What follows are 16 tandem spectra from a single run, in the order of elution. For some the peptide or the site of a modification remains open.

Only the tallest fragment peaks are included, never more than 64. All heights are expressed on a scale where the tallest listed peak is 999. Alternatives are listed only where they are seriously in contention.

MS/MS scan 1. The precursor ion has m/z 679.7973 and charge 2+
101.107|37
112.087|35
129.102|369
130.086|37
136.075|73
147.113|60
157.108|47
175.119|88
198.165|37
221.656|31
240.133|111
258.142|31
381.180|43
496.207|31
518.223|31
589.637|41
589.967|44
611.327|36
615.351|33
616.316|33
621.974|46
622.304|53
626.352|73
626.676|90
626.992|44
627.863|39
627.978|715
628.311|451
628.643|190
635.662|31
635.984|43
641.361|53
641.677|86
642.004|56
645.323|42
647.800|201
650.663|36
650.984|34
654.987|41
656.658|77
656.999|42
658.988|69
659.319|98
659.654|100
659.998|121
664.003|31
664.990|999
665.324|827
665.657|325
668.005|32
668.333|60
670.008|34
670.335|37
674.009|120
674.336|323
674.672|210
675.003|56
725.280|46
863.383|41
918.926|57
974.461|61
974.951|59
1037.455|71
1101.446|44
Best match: KEYNVNDDSM(ox)K
Match confidence: 90%
Mods: oxidation on M10 | Molecular formula: C55H87N15O23S | Source protein: Helicase-like transcription factor (HLTF, Q14527) | Residues the ladder does not order: K1-E2, Y3-V5, N6-D7, S9-M10
Peaks accounted for: 101.107: a1, 129.102: y1-H2O, 130.086: y1-NH3, 136.075: imm(Y), 147.113: y1, 240.133: b2-H2O, 258.142: b2, 381.180: y3, 496.207: y4, 518.223: b4-NH3, 616.316: b5-H2O, 647.800: parent-CH4SO++, 725.280: y6, 863.383: b7, 1037.455: y9-CH4SO, 1101.446: y9

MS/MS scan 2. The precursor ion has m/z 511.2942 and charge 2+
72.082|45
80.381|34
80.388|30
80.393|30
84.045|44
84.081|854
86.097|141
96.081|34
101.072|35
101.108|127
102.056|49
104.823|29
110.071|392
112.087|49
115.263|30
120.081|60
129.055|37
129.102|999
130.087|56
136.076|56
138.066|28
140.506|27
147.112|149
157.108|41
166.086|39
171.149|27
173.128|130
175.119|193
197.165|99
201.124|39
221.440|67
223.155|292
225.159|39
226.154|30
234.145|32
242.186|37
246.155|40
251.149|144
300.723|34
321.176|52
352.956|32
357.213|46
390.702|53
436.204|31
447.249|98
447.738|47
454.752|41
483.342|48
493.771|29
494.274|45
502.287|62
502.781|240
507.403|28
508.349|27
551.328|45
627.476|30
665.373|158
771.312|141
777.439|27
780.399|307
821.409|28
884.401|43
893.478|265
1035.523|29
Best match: KLDNTKFR
Match confidence: 99%
Mods: none | Molecular formula: C45H76N14O13 | Source protein: Serine/arginine-rich splicing factor 1 (SRSF1, Q07955) | Residues the ladder does not order: T5-F7
Peaks accounted for: 84.081: imm(K-NH3), 86.097: imm(L/I), 101.108: a1, 112.087: imm(R-NH3), 120.081: imm(F), 157.108: y1-H2O, 175.119: y1, 225.159: b2-NH3, 242.186: b2, 357.213: b3, 390.702: y6++, 447.249: y7++, 502.287: parent-H2O++, 502.781: parent-NH3++, 551.328: y4, 665.373: y5, 780.399: y6, 893.478: y7
Probably mixed in: HIGYDDSSK (2+, m/z 511.23): 147.112: y1, 234.145: y2, 251.149: b2, 321.176: y3, 436.204: y4, 771.312: y7, 884.401: y8

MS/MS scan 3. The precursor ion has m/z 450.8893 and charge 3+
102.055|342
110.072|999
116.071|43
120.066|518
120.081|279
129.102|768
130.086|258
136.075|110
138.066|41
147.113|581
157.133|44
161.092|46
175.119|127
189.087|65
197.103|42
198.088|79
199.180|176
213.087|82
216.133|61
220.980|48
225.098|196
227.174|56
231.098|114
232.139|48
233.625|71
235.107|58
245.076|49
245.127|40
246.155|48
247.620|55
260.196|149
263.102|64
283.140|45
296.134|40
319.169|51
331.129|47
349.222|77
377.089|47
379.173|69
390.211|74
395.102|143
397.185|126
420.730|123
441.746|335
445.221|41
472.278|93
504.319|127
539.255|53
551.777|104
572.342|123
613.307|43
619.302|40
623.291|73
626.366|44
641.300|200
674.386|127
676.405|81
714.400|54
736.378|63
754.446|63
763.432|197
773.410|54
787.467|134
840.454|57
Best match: SKKPAGGVDFDET
Match confidence: 90%
Mods: none | Molecular formula: C58H91N15O22 | Source protein: Protein PAXX (PAXX, Q9BUH6) | Residues the ladder does not order: S1-K2, K3-D9, F10-D11
Peaks accounted for: 102.055: y1-H2O, 120.066: y1, 120.081: imm(F), 216.133: b2, 231.098: y2-H2O, 420.730: b9++, 551.777: b11++, 840.454: b9
Probably mixed in: SAHATAPVNIAGSR (3+, m/z 451.24): 175.119: y1, 296.134: b3, 319.169: y3, 390.211: y4, 539.255: b6

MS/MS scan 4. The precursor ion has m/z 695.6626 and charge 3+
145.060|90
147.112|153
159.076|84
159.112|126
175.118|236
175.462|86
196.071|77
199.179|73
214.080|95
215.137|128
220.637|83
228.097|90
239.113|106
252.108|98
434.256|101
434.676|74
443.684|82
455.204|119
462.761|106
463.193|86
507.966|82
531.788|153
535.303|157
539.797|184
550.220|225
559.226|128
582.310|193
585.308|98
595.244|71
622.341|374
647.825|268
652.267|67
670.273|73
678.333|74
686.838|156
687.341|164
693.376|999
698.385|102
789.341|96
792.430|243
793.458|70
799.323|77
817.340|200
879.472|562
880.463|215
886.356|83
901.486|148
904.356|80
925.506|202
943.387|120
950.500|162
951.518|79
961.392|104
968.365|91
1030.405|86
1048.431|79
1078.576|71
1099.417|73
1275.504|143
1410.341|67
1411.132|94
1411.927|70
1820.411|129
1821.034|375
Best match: EATHSSGFSGSSASVASTSSIK
Match confidence: 99%
Mods: none | Molecular formula: C85H137N25O36 | Source protein: Mitotic checkpoint serine/threonine-protein kinase BUB1 beta (BUB1B, O60566) | Residues the ladder does not order: E1-G7, S9-G10, S19-I21
Peaks accounted for: 145.060: int SG, 147.112: y1, 159.076: int SA, 239.113: int TH, 434.256: y4, 443.684: b9-H2O++, 535.303: y5, 559.226: b12-H2O++, 595.244: b6-H2O, 622.341: y6, 652.267: b7-H2O, 670.273: b7, 693.376: y7, 789.341: a8, 792.430: y8, 799.323: b8-H2O, 817.340: b8, 879.472: y9, 886.356: b9-H2O, 943.387: b10-H2O, 950.500: y10, 961.392: b10, 1030.405: b11-H2O, 1048.431: b11, 1275.504: b14-H2O

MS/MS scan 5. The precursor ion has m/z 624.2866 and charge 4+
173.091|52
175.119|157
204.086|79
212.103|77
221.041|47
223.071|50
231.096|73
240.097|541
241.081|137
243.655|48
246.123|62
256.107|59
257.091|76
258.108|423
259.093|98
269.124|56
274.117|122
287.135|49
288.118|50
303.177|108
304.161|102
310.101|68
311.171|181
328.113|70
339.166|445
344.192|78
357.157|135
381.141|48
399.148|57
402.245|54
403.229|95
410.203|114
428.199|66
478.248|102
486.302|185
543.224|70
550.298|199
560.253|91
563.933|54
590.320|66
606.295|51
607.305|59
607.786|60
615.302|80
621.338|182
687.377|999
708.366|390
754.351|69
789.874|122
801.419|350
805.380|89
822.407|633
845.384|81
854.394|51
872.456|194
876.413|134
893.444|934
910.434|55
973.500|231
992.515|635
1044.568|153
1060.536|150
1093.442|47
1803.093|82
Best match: EESAEELQAAEHPDEVEDPKNK
Match confidence: 60%
Competing matches: something unlisted (confidence 40%)
Peaks accounted for: 231.096: a2, 241.081: b2-H2O, 243.655: y4++, 259.093: b2, 328.113: b3-H2O, 399.148: b4-H2O, 486.302: y4, 607.305: y16+++, 754.351: y13++, 789.874: y14++, 845.384: y15-NH3++, 910.434: y16++
Probably mixed in: WSTANPSTVAGR (2+, m/z 623.81): 175.119: y1, 274.117: b2, 303.177: y3, 402.245: y4, 590.320: y6, 687.377: y7, 801.419: y8, 872.456: y9, 973.500: y10, 1060.536: y11

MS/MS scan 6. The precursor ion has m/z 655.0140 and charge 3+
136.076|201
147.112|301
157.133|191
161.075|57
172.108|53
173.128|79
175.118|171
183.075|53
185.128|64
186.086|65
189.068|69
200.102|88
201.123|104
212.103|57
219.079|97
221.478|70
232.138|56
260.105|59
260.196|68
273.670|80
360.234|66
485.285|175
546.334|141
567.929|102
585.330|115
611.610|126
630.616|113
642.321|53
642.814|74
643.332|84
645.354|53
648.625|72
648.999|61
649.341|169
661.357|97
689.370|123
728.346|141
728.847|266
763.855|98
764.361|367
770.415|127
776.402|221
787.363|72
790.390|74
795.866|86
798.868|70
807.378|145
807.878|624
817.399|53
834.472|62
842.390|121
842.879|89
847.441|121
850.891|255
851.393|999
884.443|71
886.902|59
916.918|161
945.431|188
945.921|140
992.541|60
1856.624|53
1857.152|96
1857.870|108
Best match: TDRIVGQNSGTSMKDLLK
Match confidence: 90%
Mods: none | Molecular formula: C81H143N25O29S | Source protein: Threonine synthase-like 1 (THNSL1, Q8IYQ7) | Residues the ladder does not order: T1-V5, G6-Q7, G10-T11, S12-D15
Peaks accounted for: 147.112: y1, 260.196: y2, 585.330: b5, 648.999: parent-H2O+++, 649.341: parent-NH3+++, 770.415: b7, 787.363: b15-NH3++, 795.866: b15++, 834.472: y7, 884.443: b8, 992.541: y9

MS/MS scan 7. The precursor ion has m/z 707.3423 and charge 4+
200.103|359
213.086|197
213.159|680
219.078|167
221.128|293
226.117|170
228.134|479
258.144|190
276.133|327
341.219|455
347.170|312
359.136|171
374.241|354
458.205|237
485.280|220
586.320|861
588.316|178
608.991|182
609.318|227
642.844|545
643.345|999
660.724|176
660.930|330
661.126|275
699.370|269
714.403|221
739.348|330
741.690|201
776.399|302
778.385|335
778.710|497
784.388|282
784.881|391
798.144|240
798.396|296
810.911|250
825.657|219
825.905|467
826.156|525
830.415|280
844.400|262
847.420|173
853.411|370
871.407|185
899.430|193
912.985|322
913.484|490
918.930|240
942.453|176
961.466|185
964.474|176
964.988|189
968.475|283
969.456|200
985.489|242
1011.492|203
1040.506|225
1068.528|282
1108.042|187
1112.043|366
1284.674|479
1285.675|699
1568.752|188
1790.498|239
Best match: SAMSVQSSLVMHPIYAYGSEEQRQK
Match confidence: 90%
Mods: none | Molecular formula: C121H192N34O40S2 | Source protein: Glutaryl-CoA dehydrogenase, mitochondrial (GCDH, Q92947) | Residues the ladder does not order: S1-V5, S8-L9, P13-Y17, G18-K25
Peaks accounted for: 258.144: y2-NH3, 359.136: b4-H2O, 458.205: b5-H2O, 741.690: y19+++, 784.388: y20+++, 784.881: y13++, 844.400: y14-H2O++, 853.411: y14++, 918.930: y15++, 961.466: y8, 968.475: y16++, 1068.528: y18++, 1112.043: y19++, 1568.752: y13

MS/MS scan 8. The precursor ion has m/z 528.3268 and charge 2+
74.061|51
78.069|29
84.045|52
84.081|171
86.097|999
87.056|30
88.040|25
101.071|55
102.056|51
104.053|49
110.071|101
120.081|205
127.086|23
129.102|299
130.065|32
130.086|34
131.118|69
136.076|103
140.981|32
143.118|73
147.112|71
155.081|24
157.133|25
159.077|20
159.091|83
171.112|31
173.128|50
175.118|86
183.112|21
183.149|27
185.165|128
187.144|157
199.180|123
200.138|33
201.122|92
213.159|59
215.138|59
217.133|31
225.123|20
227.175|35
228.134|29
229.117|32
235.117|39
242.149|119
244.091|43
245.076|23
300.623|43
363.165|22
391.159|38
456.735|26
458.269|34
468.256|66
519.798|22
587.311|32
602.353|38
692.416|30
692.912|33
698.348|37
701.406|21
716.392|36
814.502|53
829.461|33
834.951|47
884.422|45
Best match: LQLVLEAAAK
Match confidence: 90%
Mods: none | Molecular formula: C48H86N12O14 | Source protein: Serine/Arginine-related protein 53 (RSRC1, Q96IZ7) | Residues the ladder does not order: L1-Q2, L3-V4, L5-A9
Peaks accounted for: 84.045: imm(E-H2O), 84.081: imm(K-NH3), 86.097: imm(L/I), 101.071: imm(Q), 102.056: imm(E), 129.102: y1-H2O, 130.086: y1-NH3, 147.112: y1, 200.138: y2-H2O, 201.122: y2-NH3, 225.123: b2-NH3, 242.149: b2, 602.353: y6, 814.502: y8

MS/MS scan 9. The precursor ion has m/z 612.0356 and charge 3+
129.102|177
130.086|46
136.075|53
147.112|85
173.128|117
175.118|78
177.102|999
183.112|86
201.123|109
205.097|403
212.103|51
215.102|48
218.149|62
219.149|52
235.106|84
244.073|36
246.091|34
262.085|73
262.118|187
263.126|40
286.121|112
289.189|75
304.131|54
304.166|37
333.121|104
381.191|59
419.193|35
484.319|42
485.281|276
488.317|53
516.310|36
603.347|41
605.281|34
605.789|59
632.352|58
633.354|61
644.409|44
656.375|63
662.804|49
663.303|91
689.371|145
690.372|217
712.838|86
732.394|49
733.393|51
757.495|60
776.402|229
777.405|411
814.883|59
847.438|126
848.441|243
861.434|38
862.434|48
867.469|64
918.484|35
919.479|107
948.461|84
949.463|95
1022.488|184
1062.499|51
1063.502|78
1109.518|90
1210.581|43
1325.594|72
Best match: KGQTQIPNPLLKDILR
Match confidence: 90%
Mods: none | Molecular formula: C82H144N24O23 | Source protein: Transcription termination factor 4, mitochondrial (MTERF4, Q7Z6M4) | Residues the ladder does not order: K1-I6, P7-N8, P9-L10, D13-L15
Peaks accounted for: 175.118: y1, 484.319: y8++, 516.310: y4, 644.409: y5, 656.375: b6, 757.495: y6, 867.469: b8
Probably mixed in: GFGFVDFNSEEDAKAAK (3+, m/z 611.29): 147.112: y1, 205.097: b2, 218.149: y2, 262.118: b3, 289.189: y3, 488.317: y5, 603.347: y6, 732.394: y7, 861.434: y8, 948.461: y9

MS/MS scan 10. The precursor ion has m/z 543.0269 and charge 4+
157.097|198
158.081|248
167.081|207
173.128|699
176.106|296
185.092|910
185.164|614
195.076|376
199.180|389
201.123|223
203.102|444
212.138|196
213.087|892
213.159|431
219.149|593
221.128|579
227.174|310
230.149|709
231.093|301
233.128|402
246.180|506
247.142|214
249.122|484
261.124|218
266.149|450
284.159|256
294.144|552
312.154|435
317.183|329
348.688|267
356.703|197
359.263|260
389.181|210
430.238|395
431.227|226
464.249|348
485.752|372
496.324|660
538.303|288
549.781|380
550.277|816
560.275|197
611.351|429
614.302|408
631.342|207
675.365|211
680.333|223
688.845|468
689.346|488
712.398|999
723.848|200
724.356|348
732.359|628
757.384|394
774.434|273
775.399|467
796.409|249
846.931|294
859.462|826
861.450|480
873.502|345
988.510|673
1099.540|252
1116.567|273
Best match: ETVFTKSPYQEFTDHLVK
Match confidence: 99%
Mods: none | Molecular formula: C100H149N23O31 | Source protein: Small ribosomal subunit protein uS5 (RPS2, P15880) | Residues the ladder does not order: E1-F4, P8-Y9, V17-K18
Peaks accounted for: 157.097: int SP-CO, 167.081: int SP-H2O, 173.128: int TV-CO, 185.092: int SP, 185.164: int LV-CO, 201.123: int TV, 203.102: a2, 212.138: int TK-H2O, 213.087: b2-H2O, 213.159: int LV, 219.149: int VF-CO, 221.128: int FT-CO, 230.149: int TK, 233.128: int PY-CO, 246.180: y2, 247.142: int VF, 249.122: int FT, 261.124: int PY, 312.154: b3-H2O, 317.183: int TKS, 356.703: y6++, 359.263: y3, 389.181: int PYQ, 430.238: y7++, 464.249: int FTKS, 485.752: y8-H2O++, 496.324: y4, 549.781: y9-H2O++, 550.277: y9-NH3++, 560.275: b5-H2O, 611.351: y5, 680.333: y11-NH3++, 688.845: y11++, 689.346: b6-NH3, 712.398: y6, 723.848: y12-NH3++, 724.356: y12-NH3++ 13C, 732.359: y12++, 775.399: b7-H2O, 796.409: y13++, 846.931: y14++, 859.462: y7, 988.510: y8, 1099.540: y9-NH3, 1116.567: y9

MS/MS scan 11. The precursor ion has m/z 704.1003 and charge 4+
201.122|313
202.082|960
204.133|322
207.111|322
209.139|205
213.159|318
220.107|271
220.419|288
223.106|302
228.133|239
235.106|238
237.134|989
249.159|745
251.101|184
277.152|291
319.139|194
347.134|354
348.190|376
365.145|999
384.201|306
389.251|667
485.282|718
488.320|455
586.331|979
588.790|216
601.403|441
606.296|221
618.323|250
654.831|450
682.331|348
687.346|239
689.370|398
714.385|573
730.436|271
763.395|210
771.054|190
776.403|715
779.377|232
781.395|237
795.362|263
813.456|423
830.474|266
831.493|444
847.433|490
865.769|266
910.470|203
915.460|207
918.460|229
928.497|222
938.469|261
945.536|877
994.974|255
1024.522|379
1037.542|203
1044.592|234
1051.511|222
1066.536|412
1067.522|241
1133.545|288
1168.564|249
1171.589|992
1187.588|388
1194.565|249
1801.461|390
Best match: NSYIAYIEDHSGNGTFVNTELVGKGK
Match confidence: 99%
Mods: none | Molecular formula: C124H189N33O42 | Source protein: Serine/threonine-protein kinase Chk2 (CHEK2, O96017) | Residues the ladder does not order: N1-S2, A5-Y6, E8-F16, G23-K24, G25-K26
Peaks accounted for: 202.082: b2, 204.133: y2, 347.134: b3-H2O, 348.190: int YIA, 365.145: b3, 389.251: y4, 488.320: y5, 601.403: y6, 730.436: y7, 779.377: y22+++, 831.493: y8, 928.497: y9-NH3, 945.536: y9, 994.974: y19++, 1044.592: y10, 1051.511: y20++, 1168.564: y22++

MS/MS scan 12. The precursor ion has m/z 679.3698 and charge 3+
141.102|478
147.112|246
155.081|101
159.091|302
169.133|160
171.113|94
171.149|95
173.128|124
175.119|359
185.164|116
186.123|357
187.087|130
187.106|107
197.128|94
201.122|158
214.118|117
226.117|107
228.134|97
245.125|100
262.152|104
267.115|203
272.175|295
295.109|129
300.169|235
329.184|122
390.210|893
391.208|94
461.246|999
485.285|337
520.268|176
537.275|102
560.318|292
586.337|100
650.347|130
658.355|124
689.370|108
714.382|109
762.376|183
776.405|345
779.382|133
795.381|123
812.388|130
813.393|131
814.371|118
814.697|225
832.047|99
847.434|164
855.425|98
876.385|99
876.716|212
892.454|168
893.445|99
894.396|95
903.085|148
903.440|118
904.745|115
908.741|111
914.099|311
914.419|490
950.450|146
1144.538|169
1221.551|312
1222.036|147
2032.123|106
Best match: MNSLKEVTKLIEDSTLSK
Match confidence: 60%
Competing matches: something unlisted (confidence 40%)
Peaks accounted for: 147.112: y1, 650.347: y6, 779.382: y7, 892.454: y8

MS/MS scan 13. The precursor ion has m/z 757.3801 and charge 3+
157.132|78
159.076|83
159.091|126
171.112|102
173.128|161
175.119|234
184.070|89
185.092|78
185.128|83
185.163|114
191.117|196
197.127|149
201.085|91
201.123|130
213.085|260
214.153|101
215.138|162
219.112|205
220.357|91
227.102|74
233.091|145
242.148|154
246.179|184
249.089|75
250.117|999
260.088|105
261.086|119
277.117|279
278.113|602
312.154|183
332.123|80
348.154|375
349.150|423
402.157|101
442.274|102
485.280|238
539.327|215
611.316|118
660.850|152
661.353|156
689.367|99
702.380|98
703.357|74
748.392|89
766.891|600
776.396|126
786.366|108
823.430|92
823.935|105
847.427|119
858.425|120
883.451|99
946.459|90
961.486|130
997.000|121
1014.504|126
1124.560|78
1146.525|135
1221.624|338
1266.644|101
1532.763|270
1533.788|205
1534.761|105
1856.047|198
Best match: NYAFEIPDVPEKSEYLEVK
Match confidence: 90%
Mods: none | Molecular formula: C105H156N22O34 | Source protein: DNA polymerase alpha catalytic subunit (POLA1, P09884) | Residues the ladder does not order: N1-Y2, F4-E5, P7-D8, E11-E17, V18-K19
Peaks accounted for: 246.179: y2, 250.117: a2, 261.086: b2-NH3, 278.113: b2, 312.154: int PDV, 332.123: b3-NH3, 348.154: int AFE, 349.150: b3, 611.316: y10++, 660.850: y11++, 661.353: y11++ 13C, 766.891: y13++, 823.430: y14++, 823.935: y14++ 13C, 961.486: y16++, 997.000: y17++, 1124.560: y9, 1146.525: b10, 1221.624: y10, 1532.763: y13

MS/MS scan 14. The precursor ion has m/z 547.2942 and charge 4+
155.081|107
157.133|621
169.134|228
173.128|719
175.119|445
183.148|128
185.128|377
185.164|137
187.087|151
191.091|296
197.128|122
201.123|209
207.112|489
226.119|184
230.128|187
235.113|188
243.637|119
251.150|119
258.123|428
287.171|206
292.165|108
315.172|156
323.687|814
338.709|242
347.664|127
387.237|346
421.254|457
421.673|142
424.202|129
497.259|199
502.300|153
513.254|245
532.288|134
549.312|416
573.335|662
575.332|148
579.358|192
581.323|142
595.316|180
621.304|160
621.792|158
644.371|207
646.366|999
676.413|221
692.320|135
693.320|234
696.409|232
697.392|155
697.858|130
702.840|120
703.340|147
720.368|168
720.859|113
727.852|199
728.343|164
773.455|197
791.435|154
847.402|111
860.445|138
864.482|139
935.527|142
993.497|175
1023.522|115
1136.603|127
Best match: AWLKEHVEPVFGFPQFVR
Match confidence: 90%
Mods: none | Molecular formula: C107H152N26O24 | Source protein: Ribonuclease H2 subunit A (RNASEH2A, O75792) | Residues the ladder does not order: A1-W2, L3-E8, P9-V10, F11-F13, F16-V17
Peaks accounted for: 175.119: y1, 230.128: a2, 258.123: b2, 315.172: y5-NH3++, 323.687: y5++, 421.254: y3, 497.259: b8++, 532.288: y4-NH3, 549.312: y4, 595.316: b10++, 646.366: y5

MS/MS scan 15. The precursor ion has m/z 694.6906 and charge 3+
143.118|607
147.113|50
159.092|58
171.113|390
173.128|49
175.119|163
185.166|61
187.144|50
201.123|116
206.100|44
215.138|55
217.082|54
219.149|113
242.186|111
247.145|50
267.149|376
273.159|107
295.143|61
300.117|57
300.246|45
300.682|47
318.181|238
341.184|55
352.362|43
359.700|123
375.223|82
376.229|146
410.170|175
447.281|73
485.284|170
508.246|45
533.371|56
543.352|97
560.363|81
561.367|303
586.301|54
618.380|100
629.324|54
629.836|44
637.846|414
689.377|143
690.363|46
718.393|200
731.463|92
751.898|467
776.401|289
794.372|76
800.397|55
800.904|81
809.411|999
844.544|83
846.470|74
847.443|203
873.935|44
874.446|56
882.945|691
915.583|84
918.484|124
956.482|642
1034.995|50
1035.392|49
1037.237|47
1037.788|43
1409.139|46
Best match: AVFFDLDNTLIDTAGASRR
Match confidence: 90%
Mods: none | Molecular formula: C91H144N26O30 | Source protein: N-acylneuraminate-9-phosphatase (NANP, Q8TBE9) | Residues the ladder does not order: A1-V2, L6-D7, N8-D12, T13-R18
Peaks accounted for: 143.118: a2, 171.113: b2, 175.119: y1, 187.144: int TL-CO, 215.138: int TL, 219.149: int VF-CO, 247.145: int VF, 267.149: int FF-CO, 295.143: int FF, 318.181: b3, 359.700: y7++, 410.170: int FFD, 629.324: y12-NH3++, 637.846: y12++, 718.393: y7, 751.898: y14++, 800.904: y15-NH3++, 809.411: y15++, 873.935: y16-H2O++, 882.945: y16++, 956.482: y17++
Probably mixed in: TDEQALLSSILAK (2+, m/z 694.88): 147.113: y1, 217.082: b2, 618.380: y6, 731.463: y7, 844.544: y8, 915.583: y9

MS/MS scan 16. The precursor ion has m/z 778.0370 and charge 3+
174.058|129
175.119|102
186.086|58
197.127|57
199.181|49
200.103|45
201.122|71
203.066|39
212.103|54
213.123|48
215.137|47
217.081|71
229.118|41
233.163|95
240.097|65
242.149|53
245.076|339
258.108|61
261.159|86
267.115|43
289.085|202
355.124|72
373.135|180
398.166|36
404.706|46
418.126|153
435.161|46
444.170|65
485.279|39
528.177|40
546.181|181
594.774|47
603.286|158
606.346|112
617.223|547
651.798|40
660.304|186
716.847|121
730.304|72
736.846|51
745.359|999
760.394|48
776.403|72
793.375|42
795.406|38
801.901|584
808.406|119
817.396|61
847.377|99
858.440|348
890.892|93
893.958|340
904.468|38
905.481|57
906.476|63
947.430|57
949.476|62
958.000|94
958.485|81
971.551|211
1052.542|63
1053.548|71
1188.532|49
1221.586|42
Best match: (ac)-MDEQALLGLNPNADSDFRQR
Match confidence: 99%
Mods: acetylation on the N-terminus | Molecular formula: C97H154N30O35S | Source protein: Exportin-T (XPOT, O43592) | Residues the ladder does not order: P11-D14, S15-D16, F17-Q19
Peaks accounted for: 174.058: b1, 175.119: y1, 186.086: int NA, 200.103: int QA, 203.066: int DS, 212.103: int NP, 217.081: int DE-CO, 240.097: int EQ-H2O, 245.076: int DE, 258.108: int EQ, 289.085: b2, 355.124: int DEQ-H2O, 373.135: int DEQ, 398.166: int PNAD, 404.706: y6++, 418.126: b3, 444.170: int DEQA, 528.177: b4-H2O, 546.181: b4, 594.774: y10-NH3++, 603.286: y10++, 606.346: y4, 617.223: b5, 651.798: y11-NH3++, 660.304: y11++, 716.847: y12++, 730.304: b6, 736.846: y13-NH3++, 745.359: y13++, 801.901: y14++, 808.406: y6, 858.440: y15++, 893.958: y16++, 949.476: y17-NH3++, 958.000: y17++, 1188.532: y10-NH3

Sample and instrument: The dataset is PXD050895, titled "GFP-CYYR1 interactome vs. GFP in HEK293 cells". The origin of the sample is Homo sapiens. The study asks which proteins interact with the previously uncharacterised protein CYYR1. HEK293 cells were transfected with GFP-CYYR1 or GFP alone, and lysates were purified on GFP-Trap resin and compared by label-free quantitative proteomics, with five biological replicates per condition. Sample conditions: strain: HEK293; material: cell lysate; extract: GFP-Trap affinity pull-down. The proteins had been digested by trypsin. Setup: Q Exactive HF-X, HCD.